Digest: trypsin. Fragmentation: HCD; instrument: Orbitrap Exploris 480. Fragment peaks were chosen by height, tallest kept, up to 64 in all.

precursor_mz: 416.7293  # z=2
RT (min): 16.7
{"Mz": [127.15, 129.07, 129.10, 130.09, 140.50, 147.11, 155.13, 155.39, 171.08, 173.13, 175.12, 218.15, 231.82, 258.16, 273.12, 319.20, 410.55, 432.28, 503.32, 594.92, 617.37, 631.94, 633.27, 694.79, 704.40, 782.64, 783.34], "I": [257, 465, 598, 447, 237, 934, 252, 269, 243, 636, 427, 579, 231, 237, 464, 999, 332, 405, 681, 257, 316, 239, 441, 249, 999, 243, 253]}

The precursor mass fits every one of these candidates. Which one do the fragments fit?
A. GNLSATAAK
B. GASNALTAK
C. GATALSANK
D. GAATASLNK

Option B: GASNALTAK.

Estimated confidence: 99%
Identified fragments: 147.11: y1; 218.15: y2; 319.20: y3; 432.28: y4; 503.32: y5; 617.37: y6; 704.40: y7; 129.07: b2; 129.10: y1-18; 130.09: y1-17; 273.12: int ASN